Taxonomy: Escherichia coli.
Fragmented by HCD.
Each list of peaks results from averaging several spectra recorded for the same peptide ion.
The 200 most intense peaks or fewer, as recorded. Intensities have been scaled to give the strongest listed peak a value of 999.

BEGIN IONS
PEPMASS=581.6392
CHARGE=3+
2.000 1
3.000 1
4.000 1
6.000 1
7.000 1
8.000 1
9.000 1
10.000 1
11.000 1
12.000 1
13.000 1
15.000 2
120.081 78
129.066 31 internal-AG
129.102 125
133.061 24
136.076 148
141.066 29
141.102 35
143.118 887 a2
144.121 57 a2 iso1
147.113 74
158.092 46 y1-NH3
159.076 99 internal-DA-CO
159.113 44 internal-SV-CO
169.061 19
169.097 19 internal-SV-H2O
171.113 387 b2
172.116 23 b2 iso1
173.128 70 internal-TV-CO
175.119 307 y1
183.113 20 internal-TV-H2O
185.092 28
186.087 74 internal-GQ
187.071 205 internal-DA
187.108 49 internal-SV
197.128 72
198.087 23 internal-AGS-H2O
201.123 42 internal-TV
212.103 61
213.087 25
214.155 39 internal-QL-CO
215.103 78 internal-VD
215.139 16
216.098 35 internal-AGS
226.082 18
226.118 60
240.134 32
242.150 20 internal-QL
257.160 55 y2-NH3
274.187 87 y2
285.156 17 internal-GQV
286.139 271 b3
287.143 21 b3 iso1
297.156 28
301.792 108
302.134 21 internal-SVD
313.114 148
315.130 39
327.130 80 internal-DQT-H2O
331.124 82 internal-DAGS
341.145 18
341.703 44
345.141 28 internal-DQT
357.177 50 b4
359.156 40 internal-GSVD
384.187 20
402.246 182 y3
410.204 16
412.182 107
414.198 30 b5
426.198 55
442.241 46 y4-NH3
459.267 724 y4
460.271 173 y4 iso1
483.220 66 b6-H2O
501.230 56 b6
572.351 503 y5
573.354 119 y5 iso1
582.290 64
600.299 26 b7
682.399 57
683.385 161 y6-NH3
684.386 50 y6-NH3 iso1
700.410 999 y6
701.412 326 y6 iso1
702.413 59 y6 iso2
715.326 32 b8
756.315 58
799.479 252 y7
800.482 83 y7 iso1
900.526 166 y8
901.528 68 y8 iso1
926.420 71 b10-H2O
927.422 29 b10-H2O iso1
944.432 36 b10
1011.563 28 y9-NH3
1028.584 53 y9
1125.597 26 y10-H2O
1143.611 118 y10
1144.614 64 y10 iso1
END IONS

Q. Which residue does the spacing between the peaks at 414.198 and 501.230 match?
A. Measured gap 87.032 versus residue mass 87.032: a match to serine (S).

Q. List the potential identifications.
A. AVDAGSVDQTVQLGQVR - confident, 99%

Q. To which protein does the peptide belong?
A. Type-1 fimbrial protein, A chain (fimA, P04128), residues 45 to 61.

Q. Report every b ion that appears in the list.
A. b2, b3, b4, b5, b6, b7, b8 and b10.